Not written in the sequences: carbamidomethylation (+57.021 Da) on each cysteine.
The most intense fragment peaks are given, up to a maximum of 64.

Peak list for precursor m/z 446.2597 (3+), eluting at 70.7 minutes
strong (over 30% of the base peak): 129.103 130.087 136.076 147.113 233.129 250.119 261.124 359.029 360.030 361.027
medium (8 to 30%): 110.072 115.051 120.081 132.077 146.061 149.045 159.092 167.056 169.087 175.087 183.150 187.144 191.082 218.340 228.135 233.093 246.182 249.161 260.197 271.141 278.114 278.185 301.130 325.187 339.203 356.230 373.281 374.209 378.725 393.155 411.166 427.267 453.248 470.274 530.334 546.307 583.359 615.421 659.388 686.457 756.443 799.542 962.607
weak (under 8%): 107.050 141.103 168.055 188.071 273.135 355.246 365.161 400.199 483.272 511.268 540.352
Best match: NYPYIAK[GG]ILK
Posterior probability: 0.99
Modifications: a diglycine remnant of ubiquitin on K7 | Formula: C64H101N15O16 | Calculated mass: 1335.7551 Da | Precursor error: +1.6 ppm | Backbone bonds with an ion: 8 of 9 | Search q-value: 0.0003 | Protein's organism: Homo sapiens | Precursor neutral mass: 1335.757 Da
Matched peaks: 129.103 y1-H2O, 130.087 y1-NH3, 136.076 immonium Y, 147.113 y1, 187.144 y3^2+, 250.119 a2, 260.197 y2, 278.114 b2, 373.281 y3, 374.209 PYI internal, 427.267 IAK[GG] internal, 530.334 y8^2+, 540.352 IAK[GG]I internal, 615.421 y4, 686.457 y5, 799.542 y6, 962.607 y7

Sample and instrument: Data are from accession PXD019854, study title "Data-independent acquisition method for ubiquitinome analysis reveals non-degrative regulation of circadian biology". Taxon: Homo sapiens. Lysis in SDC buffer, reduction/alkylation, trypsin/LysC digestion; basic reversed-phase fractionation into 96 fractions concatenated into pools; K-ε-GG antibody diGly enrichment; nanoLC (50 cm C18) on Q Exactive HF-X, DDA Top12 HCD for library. Sample details: strain: U2OS; material: cells; treatment: MG132 (proteasome inhibitor); dose: 10 µM; time: 4 h; medium: DMEM with 10% fetal bovine serum; extract: diGly (K-ε-GG) antibody enrichment; fraction: pool P2. Protease for the digest: trypsin. Precursors were fragmented using HCD.